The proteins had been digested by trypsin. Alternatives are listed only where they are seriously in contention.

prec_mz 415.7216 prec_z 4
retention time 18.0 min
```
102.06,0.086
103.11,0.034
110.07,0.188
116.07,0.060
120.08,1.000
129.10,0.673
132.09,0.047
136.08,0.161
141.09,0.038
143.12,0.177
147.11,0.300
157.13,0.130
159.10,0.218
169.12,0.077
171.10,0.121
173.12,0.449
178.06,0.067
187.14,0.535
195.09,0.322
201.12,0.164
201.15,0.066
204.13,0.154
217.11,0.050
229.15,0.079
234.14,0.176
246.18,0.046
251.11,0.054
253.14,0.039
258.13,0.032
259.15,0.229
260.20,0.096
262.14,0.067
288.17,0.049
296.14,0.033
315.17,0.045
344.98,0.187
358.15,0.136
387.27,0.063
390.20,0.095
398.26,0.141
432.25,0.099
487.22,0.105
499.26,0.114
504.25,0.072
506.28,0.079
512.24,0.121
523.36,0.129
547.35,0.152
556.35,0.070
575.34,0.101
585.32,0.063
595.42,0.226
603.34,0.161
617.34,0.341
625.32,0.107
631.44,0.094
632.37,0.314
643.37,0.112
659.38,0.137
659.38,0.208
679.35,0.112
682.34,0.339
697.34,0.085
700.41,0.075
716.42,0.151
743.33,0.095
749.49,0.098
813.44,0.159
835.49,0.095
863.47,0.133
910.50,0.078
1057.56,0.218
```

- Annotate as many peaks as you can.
  102.06,E immonium
110.07,H immonium
120.08,F immonium
129.10,y1-18
136.08,Y immonium
147.11,y1
195.09,b2
204.13,y2
315.17,y3-18
358.15,b3
390.20,y4
487.22,y5-17
504.25,y5
813.44,b7
910.50,b8
1057.56,b9

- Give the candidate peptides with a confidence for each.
    GHYVSLRPFVNGEGK (99%)

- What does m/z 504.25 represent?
  m/z: 504.25 | Ion: y5 | Description: the last 5 residues (NGEGK), charge 1+